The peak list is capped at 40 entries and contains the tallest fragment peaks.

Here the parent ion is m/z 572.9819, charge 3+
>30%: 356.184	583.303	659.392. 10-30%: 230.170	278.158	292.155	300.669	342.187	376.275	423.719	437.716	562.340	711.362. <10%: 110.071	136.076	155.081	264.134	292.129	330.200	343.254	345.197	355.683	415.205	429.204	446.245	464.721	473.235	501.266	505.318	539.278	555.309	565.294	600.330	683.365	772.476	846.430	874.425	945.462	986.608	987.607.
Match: [TMT6plex]-DTHQYAIPGEK[TMT6plex], high
Chemical formula: C71[13C]8H123N17[15N]2O23; Precursor error: -0.6 ppm; Share of listed intensity explained: 80%; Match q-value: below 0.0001; Precursor neutral mass: 1715.924 Da
Labelled peaks:
* 110.071 = imm(H)
* 136.076 = imm(Y)
* 155.081 = int PG
* 230.170 = intact tag
* 264.134 = int QY-CO
* 292.129 = int QY
* 292.155 = b3++
* 330.200 = y4++
* 345.197 = b1+
* 356.184 = b4++
* 376.275 = y1+
* 429.204 = b5-NH3++
* 437.716 = b5++
* 446.245 = b2+
* 464.721 = b6-NH3++
* 473.235 = b6++
* 505.318 = y2+
* 555.309 = a3+
* 562.340 = y3+
* 565.294 = b3-H2O+
* 583.303 = b3+
* 659.392 = y4+
* 683.365 = a4+
* 711.362 = b4+
* 772.476 = y5+
* 846.430 = a5+
* 874.425 = b5+
* 945.462 = b6+

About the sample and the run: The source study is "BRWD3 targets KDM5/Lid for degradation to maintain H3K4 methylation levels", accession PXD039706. The biological material was derived from Drosophila melanogaster. Recorded for this sample: material: embryos; time: 18-24 h after egg laying; extract: anti-HA immunoprecipitation; mixed conditions: BRWD3-HA IP and Oregon-R control IP, 3 replicates each. Digestion of the proteins employed trypsin. Tandem mass spectra were obtained on Orbitrap Fusion by means of HCD fragmentation.